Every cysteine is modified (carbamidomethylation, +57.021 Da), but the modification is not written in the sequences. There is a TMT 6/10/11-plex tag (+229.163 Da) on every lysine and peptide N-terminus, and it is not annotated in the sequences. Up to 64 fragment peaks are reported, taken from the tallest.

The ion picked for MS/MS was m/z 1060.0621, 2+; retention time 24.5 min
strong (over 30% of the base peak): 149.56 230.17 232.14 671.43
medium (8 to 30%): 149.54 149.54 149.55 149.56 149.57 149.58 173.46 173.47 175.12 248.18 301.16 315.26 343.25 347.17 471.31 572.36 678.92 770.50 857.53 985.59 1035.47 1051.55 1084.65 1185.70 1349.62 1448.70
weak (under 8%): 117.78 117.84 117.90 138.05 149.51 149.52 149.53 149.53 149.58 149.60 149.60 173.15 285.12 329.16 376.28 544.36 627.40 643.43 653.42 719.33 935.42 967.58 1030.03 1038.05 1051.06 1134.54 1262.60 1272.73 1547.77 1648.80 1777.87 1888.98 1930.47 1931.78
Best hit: LQTVVSQVTSQGSVEN(deam)GR (prob. 99%)
Elemental formula: C85[13C]4H152N25[15N]O33
Explained intensity: 64%
Backbone bonds with an ion: 14 of 17
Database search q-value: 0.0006
Species: Chaetomium thermophilum
Order not fixed by the main ion series: G12-E15
Ions assigned:
  175.12 y(1)
  230.17 tag ion
  232.14 y(2)
  315.26 a(1)
  329.16 y(3)-H2O
  343.25 b(1)
  347.17 y(3)
  471.31 b(2)
  544.36 a(3)
  572.36 b(3)
  643.43 a(4)
  653.42 b(4)-H2O
  671.43 b(4)
  719.33 y(7)
  770.50 b(5)
  857.53 b(6)
  967.58 b(7)-H2O
  985.59 b(7)
  1035.47 y(10)
  1051.06 parent-H2O 2+
  1051.55 parent-NH3 2+
  1084.65 b(8)
  1134.54 y(11)
  1185.70 b(9)
  1262.60 y(12)
  1272.73 b(10)
  1349.62 y(13)
  1448.70 y(14)
  1547.77 y(15)
  1648.80 y(16)

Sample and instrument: Species: Thermochaetoides thermophila. The sample: strain: CGMCC 3.17990; material: mycelium; medium: CCM medium; time: 3 days growth; temperature: 30, 50 and 55 °C mixed in one TMT set; fraction: 7. Proteins were cut into peptides with trypsin. Which instrument and fragmentation? Q Exactive Plus and HCD.